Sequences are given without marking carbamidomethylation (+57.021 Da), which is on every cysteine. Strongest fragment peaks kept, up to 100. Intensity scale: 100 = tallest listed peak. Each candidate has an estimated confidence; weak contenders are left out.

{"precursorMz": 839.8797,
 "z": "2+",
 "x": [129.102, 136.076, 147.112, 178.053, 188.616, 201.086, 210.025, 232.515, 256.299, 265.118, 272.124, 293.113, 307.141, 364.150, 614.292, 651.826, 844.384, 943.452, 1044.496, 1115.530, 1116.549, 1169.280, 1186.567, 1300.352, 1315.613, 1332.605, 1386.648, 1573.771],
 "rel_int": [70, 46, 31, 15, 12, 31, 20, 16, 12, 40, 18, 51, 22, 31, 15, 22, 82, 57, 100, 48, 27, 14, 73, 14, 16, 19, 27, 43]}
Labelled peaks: y6 at 614.292; y8 +TE at 844.384; y9 +V at 943.452; y10 +T at 1044.496; y11 +A at 1115.530; y12 +A at 1186.567; y13 +E at 1315.613; y14 +A at 1386.648; b2 +YE at 293.113; b3 +A at 364.150; b13 at 1332.605; a2 at 265.118; internal EA at 201.086; internal AEA at 272.124; imm(Y) at 136.076
Best candidate: YEAEAATVTEAVN(-nh3)GDR
Match confidence: more likely than not

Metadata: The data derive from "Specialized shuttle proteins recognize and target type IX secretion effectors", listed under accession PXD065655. Species sampled: Flavobacterium johnsoniae. The sample: strain: CJ1827 (streptomycin-resistant derivative of ATCC 17061); material: cell lysate; medium: Casitone Yeast Extract (CYE); extract: anti-GFP co-immunoprecipitation after DSSO cross-linking. The peptides come from proteins digested with trypsin. Instrument | Q Exactive Plus. The peak lists were processed by MaxQuant, which moves fragments of known charge to their 1+ m/z.